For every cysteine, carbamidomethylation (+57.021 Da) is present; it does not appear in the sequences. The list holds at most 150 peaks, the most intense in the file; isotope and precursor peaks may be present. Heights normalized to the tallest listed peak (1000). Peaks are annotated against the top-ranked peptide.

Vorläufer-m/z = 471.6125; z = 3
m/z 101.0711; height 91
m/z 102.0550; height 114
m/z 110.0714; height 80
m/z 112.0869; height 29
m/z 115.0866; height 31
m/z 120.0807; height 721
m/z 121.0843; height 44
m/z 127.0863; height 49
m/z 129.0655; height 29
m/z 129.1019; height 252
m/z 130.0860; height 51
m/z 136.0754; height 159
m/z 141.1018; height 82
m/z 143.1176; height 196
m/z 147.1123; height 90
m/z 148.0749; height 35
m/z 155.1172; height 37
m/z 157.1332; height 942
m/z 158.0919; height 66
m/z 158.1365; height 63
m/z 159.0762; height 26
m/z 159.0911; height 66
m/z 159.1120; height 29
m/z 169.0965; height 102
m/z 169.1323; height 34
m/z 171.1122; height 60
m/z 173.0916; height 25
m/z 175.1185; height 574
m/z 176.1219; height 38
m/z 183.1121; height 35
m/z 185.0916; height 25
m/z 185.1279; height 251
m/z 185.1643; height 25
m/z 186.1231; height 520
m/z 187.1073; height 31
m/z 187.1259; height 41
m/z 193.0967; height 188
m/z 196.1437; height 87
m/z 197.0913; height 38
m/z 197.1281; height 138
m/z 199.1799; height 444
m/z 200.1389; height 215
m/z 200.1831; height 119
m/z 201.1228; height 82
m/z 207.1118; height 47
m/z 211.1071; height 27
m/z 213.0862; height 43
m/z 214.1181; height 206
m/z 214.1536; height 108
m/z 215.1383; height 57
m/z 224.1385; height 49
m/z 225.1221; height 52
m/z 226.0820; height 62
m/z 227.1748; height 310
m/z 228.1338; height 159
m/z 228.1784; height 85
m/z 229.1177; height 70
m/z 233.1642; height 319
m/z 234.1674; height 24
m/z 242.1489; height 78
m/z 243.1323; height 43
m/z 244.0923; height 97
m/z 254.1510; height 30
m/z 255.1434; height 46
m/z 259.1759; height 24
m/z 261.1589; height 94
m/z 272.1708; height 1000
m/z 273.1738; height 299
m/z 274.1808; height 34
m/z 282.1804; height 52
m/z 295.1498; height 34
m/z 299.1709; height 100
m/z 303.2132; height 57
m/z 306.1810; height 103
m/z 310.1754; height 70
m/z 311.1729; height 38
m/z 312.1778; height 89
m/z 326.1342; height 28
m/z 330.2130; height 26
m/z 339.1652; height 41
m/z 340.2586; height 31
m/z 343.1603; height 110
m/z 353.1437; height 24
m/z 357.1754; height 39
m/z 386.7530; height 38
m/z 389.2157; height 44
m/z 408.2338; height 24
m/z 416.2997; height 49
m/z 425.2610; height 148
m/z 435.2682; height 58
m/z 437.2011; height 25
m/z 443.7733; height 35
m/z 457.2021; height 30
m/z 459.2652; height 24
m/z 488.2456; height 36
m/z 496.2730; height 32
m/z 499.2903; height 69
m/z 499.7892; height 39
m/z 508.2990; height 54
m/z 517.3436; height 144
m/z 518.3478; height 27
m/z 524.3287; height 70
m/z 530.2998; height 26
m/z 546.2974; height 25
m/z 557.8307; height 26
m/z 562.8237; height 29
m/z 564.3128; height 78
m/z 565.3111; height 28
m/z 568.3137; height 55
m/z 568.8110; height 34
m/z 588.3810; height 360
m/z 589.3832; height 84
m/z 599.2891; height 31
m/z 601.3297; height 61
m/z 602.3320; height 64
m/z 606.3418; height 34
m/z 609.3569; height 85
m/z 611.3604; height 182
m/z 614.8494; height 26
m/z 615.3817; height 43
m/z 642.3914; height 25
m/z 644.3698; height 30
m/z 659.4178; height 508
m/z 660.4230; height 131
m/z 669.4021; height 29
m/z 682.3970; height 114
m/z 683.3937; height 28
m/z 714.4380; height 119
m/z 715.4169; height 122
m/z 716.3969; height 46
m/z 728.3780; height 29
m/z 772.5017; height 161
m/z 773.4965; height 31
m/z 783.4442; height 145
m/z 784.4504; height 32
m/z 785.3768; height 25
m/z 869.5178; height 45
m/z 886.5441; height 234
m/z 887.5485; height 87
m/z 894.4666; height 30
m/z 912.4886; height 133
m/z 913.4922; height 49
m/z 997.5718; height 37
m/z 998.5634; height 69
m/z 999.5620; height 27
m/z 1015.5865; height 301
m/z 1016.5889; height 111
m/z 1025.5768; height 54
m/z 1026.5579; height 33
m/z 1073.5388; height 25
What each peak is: y_1 175.1185, y_2 303.2132, y_3 416.2997, y_4 517.3436, y_4^2+ 259.1759, y_5 588.3810, y_6 659.4178, y_6^2+ 330.2130, y_7 772.5017, y_7^2+ 386.7530, y_8 886.5441, y_8^2+ 443.7733, y_9 1015.5865, y_9^2+ 508.2990, y_10^2+ 557.8307, y_11^2+ 614.8494, b_2 185.1279, b_3 299.1709, y_1-NH3 158.0919, y_3-NH3^2+ 200.1389, y_6-NH3 642.3914, y_8-NH3 869.5178, y_9-H2O 997.5718, y_9-NH3 998.5634, y_9-H2O^2+ 499.2903, y_11-NH3^2+ 606.3418, a_2 157.1332, int ENL-H2O 339.1652, int NVE 343.1603, int ENL 357.1754, int NVEN 457.2021, imm(E) 102.0550, imm(R-NH3) 112.0869, a_2 isotope 158.1365, y_1 isotope 176.1219, y_9-H2O^2+ isotope 499.7892, y_4 isotope 518.3478, y_5 isotope 589.3832, y_6 isotope 660.4230, y_8 isotope 887.5485, y_9-NH3 isotope 999.5620, y_9 isotope 1016.5889
Hits:
1) ALNVENLAATIKR [99%]
Mods: none
Elemental formula: C61H109N19O19
Precursor error: +0.7 ppm
Explained intensity: 35%
Bonds covered: 11 of 12
Stretches of unproven order: A1-L2
Looks chimeric with: FIQLETASVLHR, charge 3, m/z 471.93; its peaks: b_2 261.1589, y_2 312.1778, b_3 389.2157, y_3 425.2610, y_4 524.3287, y_5 611.3604, y_6 682.3970, y_7 783.4442, y_8 912.4886, y_9 1025.5768

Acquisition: Biological source: Phaeodactylum tricornutum. The study follows the in vivo localisation of fluorescently tagged iron starvation induced proteins in the diatom Phaeodactylum tricornutum under different iron sources and iron status. A global proteomic analysis compared iron-deficient cells with iron-deficient cells exposed to the siderophore-analogue gallium-desferrichrome (Ga(III)-DFCH) to identify cellular responses to siderophores. Recorded for this sample: material: cells. Peptides were produced with trypsin as the protease. Data acquired on Q Exactive Plus.